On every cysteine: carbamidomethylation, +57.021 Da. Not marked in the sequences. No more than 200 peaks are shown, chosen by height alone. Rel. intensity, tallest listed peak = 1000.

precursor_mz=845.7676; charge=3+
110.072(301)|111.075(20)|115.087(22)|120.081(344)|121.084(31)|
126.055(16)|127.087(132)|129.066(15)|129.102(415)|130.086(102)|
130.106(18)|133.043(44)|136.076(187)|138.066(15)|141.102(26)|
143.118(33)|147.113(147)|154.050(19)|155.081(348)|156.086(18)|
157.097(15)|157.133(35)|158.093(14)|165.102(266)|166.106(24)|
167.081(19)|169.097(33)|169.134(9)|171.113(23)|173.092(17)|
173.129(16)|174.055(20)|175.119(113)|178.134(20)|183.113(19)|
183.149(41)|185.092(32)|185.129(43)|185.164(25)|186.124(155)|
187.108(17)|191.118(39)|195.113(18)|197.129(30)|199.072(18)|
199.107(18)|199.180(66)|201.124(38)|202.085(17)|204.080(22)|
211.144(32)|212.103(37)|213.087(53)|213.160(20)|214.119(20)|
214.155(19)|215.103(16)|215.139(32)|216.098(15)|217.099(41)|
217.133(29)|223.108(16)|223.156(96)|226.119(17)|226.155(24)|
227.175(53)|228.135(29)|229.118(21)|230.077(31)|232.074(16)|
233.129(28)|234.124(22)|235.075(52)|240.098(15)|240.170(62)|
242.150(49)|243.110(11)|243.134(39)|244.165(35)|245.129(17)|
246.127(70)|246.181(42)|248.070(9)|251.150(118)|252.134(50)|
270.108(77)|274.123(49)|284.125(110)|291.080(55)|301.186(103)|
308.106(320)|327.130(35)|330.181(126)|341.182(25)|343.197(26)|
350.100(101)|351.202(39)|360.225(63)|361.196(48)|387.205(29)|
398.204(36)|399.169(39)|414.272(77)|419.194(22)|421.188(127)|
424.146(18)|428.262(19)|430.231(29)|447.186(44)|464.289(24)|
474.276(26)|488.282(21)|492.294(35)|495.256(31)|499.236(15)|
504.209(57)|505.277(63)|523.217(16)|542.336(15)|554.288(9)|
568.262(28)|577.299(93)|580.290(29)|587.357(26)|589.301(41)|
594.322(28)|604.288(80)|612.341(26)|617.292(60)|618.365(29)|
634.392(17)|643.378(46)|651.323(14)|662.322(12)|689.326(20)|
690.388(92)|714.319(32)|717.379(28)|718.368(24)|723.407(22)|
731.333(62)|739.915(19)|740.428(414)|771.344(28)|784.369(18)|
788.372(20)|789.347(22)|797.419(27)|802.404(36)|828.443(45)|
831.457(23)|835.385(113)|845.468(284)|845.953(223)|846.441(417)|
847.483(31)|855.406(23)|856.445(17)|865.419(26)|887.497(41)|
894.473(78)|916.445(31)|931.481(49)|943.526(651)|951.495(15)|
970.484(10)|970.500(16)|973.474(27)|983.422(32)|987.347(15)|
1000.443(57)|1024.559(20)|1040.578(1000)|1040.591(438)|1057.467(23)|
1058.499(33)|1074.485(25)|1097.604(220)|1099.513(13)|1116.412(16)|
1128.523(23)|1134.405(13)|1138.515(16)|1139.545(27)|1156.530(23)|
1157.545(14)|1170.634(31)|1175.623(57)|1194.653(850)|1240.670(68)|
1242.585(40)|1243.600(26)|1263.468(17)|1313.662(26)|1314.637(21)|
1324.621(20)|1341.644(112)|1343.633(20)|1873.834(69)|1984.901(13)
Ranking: {"GKPGEYGINGPDGVPGPPGVIFEGPK": "firm, 99%"}
Share of listed intensity explained: 40% | Bond coverage: 16 of 25 | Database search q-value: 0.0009 | Neutral mass: 2534.281 Da | Residues whose order the peaks leave open: G1-K2, P3-G7, P11-G13, P18-V20
Fragment ions:
  147.113 y(1)
  244.165 y(2)
  301.186 y(3)
  430.231 y(4)
  577.299 y(5)
  690.388 y(6)
  943.526 y(9)
  1040.578 y(10)
  1097.604 y(11)
  1194.653 y(12)
  186.124 b(2)
  689.326 b(7)
  802.404 b(8)
  916.445 b(9)
  973.474 b(10)
  1242.585 b(13)
  1341.644 b(14)
  129.102 y(1)-H2O
  130.086 y(1)-NH3
  226.155 y(2)-H2O
  169.097 b(2)-NH3
  226.119 b(5)-H2O++
  1324.621 b(14)-NH3
  662.322 b(14)-H2O++
  788.372 b(17)-NH3++
  865.419 b(19)-NH3++
  252.134 int(PGP)
  270.108 int(GPD)
  284.125 int(PGE)
  327.130 int(GPDG)
  351.202 int(VPGP)
  447.186 int(PGEY)
  464.289 int(PPGVI)
  504.209 int(PGEYG)
  505.277 int(PGPPGV)
  617.292 int(PGEYGI)
  120.081 F immonium
  136.076 Y immonium
  121.084 F immonium 13C
  130.106 y(1)-H2O 13C

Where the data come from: Species listed for the study: Spodoptera frugiperda and Trichoplusia ni. The peptides come from proteins digested with trypsin. These are deconvoluted peaks, so an ion of higher charge, the precursor included, can appear at its 1+ m/z.